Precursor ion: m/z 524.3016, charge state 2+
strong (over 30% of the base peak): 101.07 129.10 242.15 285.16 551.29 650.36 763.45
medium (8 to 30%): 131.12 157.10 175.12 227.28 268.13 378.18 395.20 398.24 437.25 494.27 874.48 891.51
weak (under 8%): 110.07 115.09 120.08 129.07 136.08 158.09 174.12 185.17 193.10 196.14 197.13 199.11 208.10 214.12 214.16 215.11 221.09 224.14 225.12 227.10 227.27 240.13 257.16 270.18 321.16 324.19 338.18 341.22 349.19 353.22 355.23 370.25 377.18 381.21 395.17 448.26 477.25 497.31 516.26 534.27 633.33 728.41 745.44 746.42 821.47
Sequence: (carb)-LQLVGVGYR
Est. probability: 0.80
Observed mass: 1046.589 Da
Peak labels: 175.12 y1 +R | 338.18 y2 +Y | 395.20 y3 +G | 494.27 y4 +V | 551.29 y5 +G | 650.36 y6 +V | 763.45 y7 +L | 891.51 y8 +Q | 157.10 b1 +(carb)-L | 285.16 b2 +Q | 398.24 b3 +L | 497.31 b4 +V | 158.09 y1-NH3 | 321.16 y2-NH3 | 378.18 y3-NH3 | 477.25 y4-NH3 | 534.27 y5-NH3 | 633.33 y6-NH3 | 746.42 y7-NH3 | 874.48 y8-NH3 | 268.13 b2-NH3 | 381.21 b3-NH3 | 129.10 a1 | 257.16 a2 | 370.25 a3 | 193.10 internal-GY-CO | 214.12 internal-GVG | 214.16 internal-QL-CO | 221.09 internal-GY | 242.15 internal-QL | 270.18 internal-LVG | 341.22 internal-QLV | 377.18 internal-GVGY | 101.07 imm(Q) | 136.08 imm(Y)

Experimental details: Protease used: trypsin. Ions fragmented via HCD.